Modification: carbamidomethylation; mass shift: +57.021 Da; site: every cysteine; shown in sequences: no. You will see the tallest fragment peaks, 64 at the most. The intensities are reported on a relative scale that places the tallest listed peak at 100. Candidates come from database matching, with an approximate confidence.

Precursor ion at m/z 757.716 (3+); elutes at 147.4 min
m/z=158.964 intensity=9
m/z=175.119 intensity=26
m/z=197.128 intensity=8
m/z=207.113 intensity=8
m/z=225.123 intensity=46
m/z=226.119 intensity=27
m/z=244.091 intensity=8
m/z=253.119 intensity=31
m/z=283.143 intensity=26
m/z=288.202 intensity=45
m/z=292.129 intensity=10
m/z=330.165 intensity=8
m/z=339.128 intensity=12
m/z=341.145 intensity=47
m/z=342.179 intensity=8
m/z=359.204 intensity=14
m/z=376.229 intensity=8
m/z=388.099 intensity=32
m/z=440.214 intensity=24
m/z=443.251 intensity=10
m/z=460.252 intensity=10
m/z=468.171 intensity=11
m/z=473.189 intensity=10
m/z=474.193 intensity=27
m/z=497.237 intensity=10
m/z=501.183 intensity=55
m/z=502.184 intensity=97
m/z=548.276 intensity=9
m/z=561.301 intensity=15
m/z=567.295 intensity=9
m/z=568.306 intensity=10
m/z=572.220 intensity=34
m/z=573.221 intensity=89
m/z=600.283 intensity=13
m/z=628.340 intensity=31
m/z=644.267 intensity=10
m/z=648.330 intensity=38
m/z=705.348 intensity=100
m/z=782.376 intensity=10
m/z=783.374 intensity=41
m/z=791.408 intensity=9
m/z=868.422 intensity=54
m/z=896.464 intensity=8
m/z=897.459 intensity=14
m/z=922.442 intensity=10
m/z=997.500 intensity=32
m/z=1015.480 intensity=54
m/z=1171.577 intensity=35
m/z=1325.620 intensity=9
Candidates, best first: {"FSELLAPQDVGVFYGSTTPSR": 0.90}
Matched intensity: 37%; Backbone bonds with an ion: 9 of 20; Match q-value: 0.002; Protein: Period circadian protein homolog 1 (Per1, O35973); Protein's organism: Mus musculus; Order not shown by the fragments: F1-V10, G11-V12, P19-S20
Annotation: y1 at 175.119 | a2 at 207.113 | internal SEL at 330.165 | internal PQD at 341.145 | y3-NH3 at 342.179 | y3 at 359.204 | internal PQDV at 440.214 | internal SELL at 443.251 | y4 at 460.252 | internal PQDVG at 497.237 | y5 at 561.301 | y6 at 648.330 | y7 at 705.348 | y8 at 868.422 | y9 at 1015.480 | y11 at 1171.577

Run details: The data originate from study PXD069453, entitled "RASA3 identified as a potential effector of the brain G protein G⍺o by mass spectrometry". Organism: Mus musculus. Conditions of this sample: material: whole brain lysate immunoprecipitate; treatment: control IgG IP; extract: gel plug in-gel tryptic digest. The protease used was trypsin. The instrument used was Q Exactive Plus.